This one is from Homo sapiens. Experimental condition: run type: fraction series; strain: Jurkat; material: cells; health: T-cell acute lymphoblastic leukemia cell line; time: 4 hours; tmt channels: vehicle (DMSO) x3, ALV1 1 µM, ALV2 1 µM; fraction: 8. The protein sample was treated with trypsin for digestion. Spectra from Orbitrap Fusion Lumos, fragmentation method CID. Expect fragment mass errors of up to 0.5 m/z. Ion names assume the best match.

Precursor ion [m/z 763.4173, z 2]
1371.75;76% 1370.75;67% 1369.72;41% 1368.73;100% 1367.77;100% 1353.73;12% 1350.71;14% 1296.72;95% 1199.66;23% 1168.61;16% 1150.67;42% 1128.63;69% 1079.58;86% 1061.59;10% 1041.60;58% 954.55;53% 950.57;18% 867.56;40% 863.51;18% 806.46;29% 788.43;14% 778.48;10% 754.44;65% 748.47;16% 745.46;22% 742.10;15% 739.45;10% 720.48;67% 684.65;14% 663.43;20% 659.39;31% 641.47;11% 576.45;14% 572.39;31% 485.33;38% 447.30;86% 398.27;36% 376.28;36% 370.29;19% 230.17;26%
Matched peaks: 370.29 = a2; 376.28 = y1; 398.27 = b2; 447.30 = y2; 485.33 = b3; 572.39 = b4; 576.45 = y3; 641.47 = b5-H2O; 659.39 = b5; 663.43 = y4; 720.48 = y5; 754.44 = p-H2O²⁺; 778.48 = a6; 788.43 = b6-H2O; 806.46 = b6; 863.51 = b7; 867.56 = y6; 950.57 = b8; 954.55 = y7; 1041.60 = y8; 1061.59 = b9-H2O; 1079.58 = b9; 1128.63 = y9; 1150.67 = b10; 1199.66 = y10
Match: [TMT6plex]-PASSSFGSEAK[TMT6plex] (0.99)
Chemical formula: C61[13C]8H110N14[15N]2O22; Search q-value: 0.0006; Protein match: Ribosomal biogenesis protein LAS1L (LAS1L, Q9Y4W2); Residues: 541-551; Order taken from the database: none